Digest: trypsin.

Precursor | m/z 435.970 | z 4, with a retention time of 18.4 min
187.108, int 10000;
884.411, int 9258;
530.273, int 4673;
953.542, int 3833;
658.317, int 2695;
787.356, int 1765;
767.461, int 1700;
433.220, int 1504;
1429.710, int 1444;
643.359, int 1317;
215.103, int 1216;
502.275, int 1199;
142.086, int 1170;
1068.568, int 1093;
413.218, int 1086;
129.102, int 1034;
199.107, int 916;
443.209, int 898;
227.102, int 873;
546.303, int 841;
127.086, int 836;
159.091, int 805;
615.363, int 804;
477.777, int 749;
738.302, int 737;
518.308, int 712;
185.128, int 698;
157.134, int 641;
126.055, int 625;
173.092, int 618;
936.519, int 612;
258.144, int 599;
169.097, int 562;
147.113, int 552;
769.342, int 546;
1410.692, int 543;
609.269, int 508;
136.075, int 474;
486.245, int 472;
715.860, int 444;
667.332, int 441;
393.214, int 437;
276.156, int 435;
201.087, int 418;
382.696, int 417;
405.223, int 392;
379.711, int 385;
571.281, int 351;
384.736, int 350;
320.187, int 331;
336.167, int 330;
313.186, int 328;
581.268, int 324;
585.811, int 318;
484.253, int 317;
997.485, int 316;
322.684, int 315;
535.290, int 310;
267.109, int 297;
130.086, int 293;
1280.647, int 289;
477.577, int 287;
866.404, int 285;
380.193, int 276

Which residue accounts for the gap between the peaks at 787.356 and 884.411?
Difference 97.055, in line with proline (P) (residue mass 97.053).

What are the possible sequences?
DVPPPTHLPESSAHEK (secure)

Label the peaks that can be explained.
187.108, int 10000 a2;
884.411, int 9258 y8;
530.273, int 4673 int PPPTH;
953.542, int 3833 ?;
658.317, int 2695 y6;
787.356, int 1765 y7;
767.461, int 1700 ?;
433.220, int 1504 int PPTH;
1429.710, int 1444 y13;
643.359, int 1317 int PPPTHL;
215.103, int 1216 b2;
502.275, int 1199 ?;
142.086, int 1170 ?;
1068.568, int 1093 ?;
413.218, int 1086 y3;
129.102, int 1034 y1-H2O;
199.107, int 916 int PT;
443.209, int 898 ?;
227.102, int 873 int PE;
546.303, int 841 int PPTHL;
127.086, int 836 ?;
159.091, int 805 ?;
615.363, int 804 ?;
477.777, int 749 ?;
738.302, int 737 ?;
518.308, int 712 ?;
185.128, int 698 ?;
157.134, int 641 ?;
126.055, int 625 ?;
173.092, int 618 ?;
936.519, int 612 ?;
258.144, int 599 y2-H2O;
169.097, int 562 ?;
147.113, int 552 y1;
769.342, int 546 y7-H2O;
1410.692, int 543 ?;
609.269, int 508 ?;
136.075, int 474 ?;
486.245, int 472 ?;
715.860, int 444 ?;
667.332, int 441 ?;
393.214, int 437 int PPPT;
276.156, int 435 y2;
201.087, int 418 ?;
382.696, int 417 ?;
405.223, int 392 ?;
379.711, int 385 ?;
571.281, int 351 y5;
384.736, int 350 ?;
320.187, int 331 ?;
336.167, int 330 int PTH;
313.186, int 328 ?;
581.268, int 324 ?;
585.811, int 318 ?;
484.253, int 317 y4;
997.485, int 316 ?;
322.684, int 315 ?;
535.290, int 310 ?;
267.109, int 297 int HE;
130.086, int 293 y1-NH3;
1280.647, int 289 ?;
477.577, int 287 ?;
866.404, int 285 y8-H2O;
380.193, int 276 ?

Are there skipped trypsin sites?
No missed sites.

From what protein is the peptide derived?
PLP-dependent transferase (SMACR_08048, A0A8S8ZRG2), residues 224 to 239.

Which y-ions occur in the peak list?
y1, y2, y3, y4, y5, y6, y7, y8 and y13.

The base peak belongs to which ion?
The annotation at m/z 187.108 is a2, which stands for the first 2 residues (DV), charge 1+, minus CO.